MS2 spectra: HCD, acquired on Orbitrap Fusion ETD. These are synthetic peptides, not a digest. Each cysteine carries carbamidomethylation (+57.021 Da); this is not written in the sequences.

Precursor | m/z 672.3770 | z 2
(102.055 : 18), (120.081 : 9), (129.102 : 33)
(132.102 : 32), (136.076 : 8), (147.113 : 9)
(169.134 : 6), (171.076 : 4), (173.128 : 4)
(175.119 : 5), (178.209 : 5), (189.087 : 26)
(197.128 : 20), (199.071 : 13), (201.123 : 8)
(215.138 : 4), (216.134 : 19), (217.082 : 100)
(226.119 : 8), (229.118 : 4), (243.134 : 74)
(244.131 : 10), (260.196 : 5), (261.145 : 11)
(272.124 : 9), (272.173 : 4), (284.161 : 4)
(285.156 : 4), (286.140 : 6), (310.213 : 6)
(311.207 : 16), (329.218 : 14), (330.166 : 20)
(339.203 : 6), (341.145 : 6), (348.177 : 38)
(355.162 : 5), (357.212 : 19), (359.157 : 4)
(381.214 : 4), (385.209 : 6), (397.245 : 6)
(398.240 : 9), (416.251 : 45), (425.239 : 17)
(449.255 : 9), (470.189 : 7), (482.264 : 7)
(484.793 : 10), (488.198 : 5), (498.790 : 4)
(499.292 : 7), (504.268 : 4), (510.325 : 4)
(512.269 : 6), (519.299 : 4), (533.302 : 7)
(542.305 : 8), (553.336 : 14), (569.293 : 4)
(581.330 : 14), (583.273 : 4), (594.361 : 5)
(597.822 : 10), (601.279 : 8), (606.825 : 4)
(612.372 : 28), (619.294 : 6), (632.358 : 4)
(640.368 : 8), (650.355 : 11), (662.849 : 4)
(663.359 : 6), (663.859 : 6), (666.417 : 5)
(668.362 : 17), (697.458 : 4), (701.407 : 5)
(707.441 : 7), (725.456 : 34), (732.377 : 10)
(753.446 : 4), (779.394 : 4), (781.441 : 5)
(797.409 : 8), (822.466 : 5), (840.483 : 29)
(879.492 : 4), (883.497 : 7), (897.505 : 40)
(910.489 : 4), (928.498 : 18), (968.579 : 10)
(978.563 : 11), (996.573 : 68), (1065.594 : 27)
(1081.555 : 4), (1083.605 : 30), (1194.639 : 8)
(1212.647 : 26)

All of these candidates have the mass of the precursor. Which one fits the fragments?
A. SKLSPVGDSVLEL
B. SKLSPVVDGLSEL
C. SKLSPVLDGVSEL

C fits best.

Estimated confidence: 99%
Peak assignments:
102.055: immonium E
132.102: y1
169.134: int PV-CO
173.128: int LS-CO
189.087: int SE-CO
197.128: int PV
199.071: int SE-H2O
201.123: int LS
216.134: b2
217.082: int SE
226.119: int GVS-H2O
229.118: int LD
243.134: y2-H2O
244.131: int GVS
261.145: y2
272.124: int DGV
284.161: int SPV
286.140: int LDG
310.213: int PVL
311.207: b3-H2O
329.218: b3
330.166: y3-H2O
348.177: y3
359.157: int DGVS
385.209: int VLDG
397.245: int LSPV
398.240: b4-H2O
416.251: b4
425.239: int PVLD
449.255: b9++
482.264: int PVLDG
498.790: b10++
504.268: y5
533.302: b11-H2O++
542.305: b11++
581.330: int PVLDGV
594.361: b6-H2O
597.822: b12-H2O++
601.279: y6-H2O
606.825: b12++
612.372: b6
619.294: y6
663.859: parent-NH3++
697.458: a7
707.441: b7-H2O
725.456: b7
732.377: y7
822.466: b8-H2O
840.483: b8
879.492: b9-H2O
897.505: b9
910.489: y9-H2O
928.498: y9
968.579: a10
978.563: b10-H2O
996.573: b10
1065.594: b11-H2O
1083.605: b11
1194.639: b12-H2O
1212.647: b12